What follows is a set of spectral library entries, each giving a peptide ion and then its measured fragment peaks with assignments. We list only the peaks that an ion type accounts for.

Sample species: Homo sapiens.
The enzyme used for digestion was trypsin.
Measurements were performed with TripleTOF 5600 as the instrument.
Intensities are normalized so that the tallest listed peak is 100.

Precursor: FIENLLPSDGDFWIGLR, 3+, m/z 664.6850
175.117, 50% (y1) / 233.166, 25% (a2) / 243.134, 38% (IE internal) / 288.206, 50% (y2) / 314.182, 25% (y5-NH3 2+) / 345.227, 100% (y3) / 362.216, 25% (a3) / 458.318, 100% (y4) / 504.253, 38% (b4) / 617.345, 50% (b5)
631.821, 25% (y11 2+) / 644.388, 78% (y5) / 688.347, 53% (y12 2+) / 713.398, 25% (b6-NH3) / 963.521, 41% (y8) / 1078.586, 28% (y9) / 1165.601, 88% (y10) / 1244.615, 82% (y11-H2O)
How sure: 99%